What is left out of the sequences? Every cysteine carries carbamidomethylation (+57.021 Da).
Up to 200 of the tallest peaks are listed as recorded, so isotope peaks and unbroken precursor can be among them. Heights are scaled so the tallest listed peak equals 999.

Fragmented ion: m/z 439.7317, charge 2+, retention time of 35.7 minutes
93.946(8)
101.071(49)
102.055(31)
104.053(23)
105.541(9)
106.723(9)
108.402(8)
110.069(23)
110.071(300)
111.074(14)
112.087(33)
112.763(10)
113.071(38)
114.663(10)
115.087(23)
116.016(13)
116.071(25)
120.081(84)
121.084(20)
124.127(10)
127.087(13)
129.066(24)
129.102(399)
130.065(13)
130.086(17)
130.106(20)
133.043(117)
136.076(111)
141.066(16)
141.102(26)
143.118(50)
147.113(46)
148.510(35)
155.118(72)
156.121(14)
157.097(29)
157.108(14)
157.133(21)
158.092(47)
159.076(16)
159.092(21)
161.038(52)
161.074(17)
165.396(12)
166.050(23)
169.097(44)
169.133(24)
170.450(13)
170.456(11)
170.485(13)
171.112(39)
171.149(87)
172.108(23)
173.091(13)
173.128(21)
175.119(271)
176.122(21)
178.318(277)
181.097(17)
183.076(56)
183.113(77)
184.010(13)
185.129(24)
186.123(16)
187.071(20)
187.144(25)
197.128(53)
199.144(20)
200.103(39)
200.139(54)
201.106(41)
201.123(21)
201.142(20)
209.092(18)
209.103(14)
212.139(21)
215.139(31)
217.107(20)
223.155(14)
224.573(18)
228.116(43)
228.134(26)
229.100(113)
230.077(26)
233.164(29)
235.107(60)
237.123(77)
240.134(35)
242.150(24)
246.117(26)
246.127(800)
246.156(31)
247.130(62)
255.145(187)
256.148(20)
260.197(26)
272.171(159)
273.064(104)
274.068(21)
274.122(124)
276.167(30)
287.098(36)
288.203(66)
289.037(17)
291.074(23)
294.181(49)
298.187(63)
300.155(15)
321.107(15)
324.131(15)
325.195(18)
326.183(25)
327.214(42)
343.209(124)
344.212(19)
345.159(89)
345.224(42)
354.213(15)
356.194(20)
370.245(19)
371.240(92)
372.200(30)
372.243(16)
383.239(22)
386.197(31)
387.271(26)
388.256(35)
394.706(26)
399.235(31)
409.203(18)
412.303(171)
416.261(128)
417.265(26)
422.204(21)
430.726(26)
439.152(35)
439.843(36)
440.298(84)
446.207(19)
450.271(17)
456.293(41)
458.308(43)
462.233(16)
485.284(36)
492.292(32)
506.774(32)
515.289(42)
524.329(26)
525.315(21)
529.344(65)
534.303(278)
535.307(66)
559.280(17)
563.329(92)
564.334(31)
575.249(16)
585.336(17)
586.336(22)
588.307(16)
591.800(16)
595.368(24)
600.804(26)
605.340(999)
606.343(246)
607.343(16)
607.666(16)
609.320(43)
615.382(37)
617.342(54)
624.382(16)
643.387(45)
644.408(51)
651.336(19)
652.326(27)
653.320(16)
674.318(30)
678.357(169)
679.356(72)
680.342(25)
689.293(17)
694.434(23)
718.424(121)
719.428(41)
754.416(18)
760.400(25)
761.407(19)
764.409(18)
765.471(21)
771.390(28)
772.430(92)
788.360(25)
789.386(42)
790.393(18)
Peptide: CLAYVPR
Match confidence: confident
Lower-ranked matches: none in contention
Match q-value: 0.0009
Precursor neutral mass: 877.449 Da
Cleavage: one end was not made by the enzyme
Residues the ladder does not order: none
Explained peaks: imm R-NH3 = 112.087; a1 = 133.043; imm Y = 136.076; y1-H2O = 157.108; int. LA-CO = 157.133; y1-NH3 = 158.092; int. VP-CO = 169.133; y1 = 175.119; y1 13C = 176.122; int. LA = 185.129; int. VP = 197.128; int. AY = 235.107; a2 = 246.127; a2 13C = 247.130; y2-NH3 = 255.145; y2-NH3 13C = 256.148; y2 = 272.171; b2 = 274.122; b3 = 345.159; y3-NH3 = 354.213; y3 = 371.240; y3 13C = 372.243; precursor-H2O^2 = 430.726; y4 = 534.303; y4 13C = 535.307; y5 = 605.340; y5 13C = 606.343; y5 13C2 = 607.343; y6 = 718.424; y6 13C = 719.428

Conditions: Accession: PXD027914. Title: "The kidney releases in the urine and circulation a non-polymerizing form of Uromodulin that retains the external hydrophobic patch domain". Conditions of this sample: organism: Homo sapiens; method: Orbitrap Fusion Lumos, trypsin digest, EThcD. Proteins were cut into peptides with trypsin. The fragmentation method was HCD.